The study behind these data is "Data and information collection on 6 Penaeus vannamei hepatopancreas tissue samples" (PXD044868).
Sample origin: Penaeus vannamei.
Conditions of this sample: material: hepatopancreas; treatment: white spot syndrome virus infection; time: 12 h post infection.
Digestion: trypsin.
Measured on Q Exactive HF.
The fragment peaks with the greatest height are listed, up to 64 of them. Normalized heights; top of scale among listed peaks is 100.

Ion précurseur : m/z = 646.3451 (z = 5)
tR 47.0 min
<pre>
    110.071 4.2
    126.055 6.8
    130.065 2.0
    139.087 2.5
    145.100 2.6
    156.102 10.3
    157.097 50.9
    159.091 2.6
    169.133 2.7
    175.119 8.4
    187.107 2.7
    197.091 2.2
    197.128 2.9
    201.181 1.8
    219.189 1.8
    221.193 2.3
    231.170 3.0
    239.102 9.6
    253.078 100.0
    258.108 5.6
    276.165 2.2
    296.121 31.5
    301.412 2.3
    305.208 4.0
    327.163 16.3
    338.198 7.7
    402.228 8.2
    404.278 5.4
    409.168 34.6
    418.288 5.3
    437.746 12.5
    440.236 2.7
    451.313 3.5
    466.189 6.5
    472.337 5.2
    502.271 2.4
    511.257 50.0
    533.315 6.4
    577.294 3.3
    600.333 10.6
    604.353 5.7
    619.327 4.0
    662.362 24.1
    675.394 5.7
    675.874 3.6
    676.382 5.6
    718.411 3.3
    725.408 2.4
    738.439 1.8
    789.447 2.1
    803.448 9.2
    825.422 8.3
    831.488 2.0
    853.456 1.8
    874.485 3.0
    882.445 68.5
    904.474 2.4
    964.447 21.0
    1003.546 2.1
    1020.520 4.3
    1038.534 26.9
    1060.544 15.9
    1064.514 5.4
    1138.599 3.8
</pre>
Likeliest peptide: (itraq8)-VWQIPDHGLVTTM(ox)TEPVVDLVHHQR (0.90)
Formula: C137[13C]7H227N40[15N]O41S
Calculated monoisotopic mass: 3226.6864 Da
Error: +0.8 ppm
Bonds covered: 13 of 24
Stretches of unproven order: W2-Q3, P5-G8, T11-E15, P16-V17, L20-V21, H23-Q24
What each peak is:
m/z 110.07: imm H
m/z 159.09: imm W
m/z 175.12: y1
m/z 404.28: b1
m/z 440.24: y3
m/z 502.27: y8^2
m/z 577.29: y4
m/z 600.33: y10^2
m/z 619.33: b8^2
m/z 675.87: b9^2
m/z 676.38: b9^2 13C
m/z 718.41: b3
m/z 725.41: b10^2
m/z 789.45: y6
m/z 831.49: b4
m/z 904.47: y7
m/z 1003.55: y8